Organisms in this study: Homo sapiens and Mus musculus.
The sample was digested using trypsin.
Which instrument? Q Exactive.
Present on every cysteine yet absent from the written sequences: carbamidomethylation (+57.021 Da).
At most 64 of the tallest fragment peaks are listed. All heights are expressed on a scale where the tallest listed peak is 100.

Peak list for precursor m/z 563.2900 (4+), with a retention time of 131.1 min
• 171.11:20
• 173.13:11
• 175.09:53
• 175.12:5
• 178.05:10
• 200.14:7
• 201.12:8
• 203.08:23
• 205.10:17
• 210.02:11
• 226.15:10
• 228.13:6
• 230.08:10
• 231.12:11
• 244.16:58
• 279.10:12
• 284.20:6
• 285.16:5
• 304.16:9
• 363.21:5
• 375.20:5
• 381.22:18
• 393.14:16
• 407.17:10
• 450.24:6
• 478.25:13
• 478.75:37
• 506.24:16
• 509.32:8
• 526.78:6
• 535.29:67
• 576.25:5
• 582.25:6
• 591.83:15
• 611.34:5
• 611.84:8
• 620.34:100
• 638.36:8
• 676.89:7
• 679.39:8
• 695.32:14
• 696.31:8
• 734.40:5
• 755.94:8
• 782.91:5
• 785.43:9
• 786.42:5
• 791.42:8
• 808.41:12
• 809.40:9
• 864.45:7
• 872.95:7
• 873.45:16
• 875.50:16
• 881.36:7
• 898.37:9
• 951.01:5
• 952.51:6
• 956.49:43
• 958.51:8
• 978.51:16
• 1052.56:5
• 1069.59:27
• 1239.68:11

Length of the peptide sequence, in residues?
Its length is 20 residues.

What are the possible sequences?
AMFGVYDNIGILGNFEKHPK, probability 0.99

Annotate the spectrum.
{"171.11": "internal IG", "175.09": "a2", "200.14": "internal NI-CO", "203.08": "b2", "205.10": "internal FG", "226.15": "y2-H2O", "228.13": "internal NI", "230.08": "internal DN", "244.16": "y2", "279.10": "internal YD", "284.20": "internal IGI", "285.16": "internal NIG", "304.16": "internal FGV", "363.21": "y3-H2O", "381.22": "y3", "393.14": "internal YDN", "407.17": "b4", "450.24": "y7²⁺", "478.25": "a5", "478.75": "y8²⁺", "506.24": "b5", "509.32": "y4", "526.78": "y9-NH3²⁺", "535.29": "y9²⁺", "591.83": "y10²⁺", "611.34": "y11-H2O²⁺", "611.84": "y11-NH3²⁺", "620.34": "y11²⁺", "638.36": "y5", "676.89": "y12²⁺", "782.91": "y14-NH3²⁺", "785.43": "y6", "791.42": "y14²⁺", "864.45": "y15-NH3²⁺", "872.95": "y15²⁺", "881.36": "b8-NH3", "898.37": "b8", "951.01": "y17²⁺", "956.49": "y8", "1052.56": "y9-NH3", "1069.59": "y9", "1239.68": "y11"}

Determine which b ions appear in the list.
b2, b4, b5 and b8.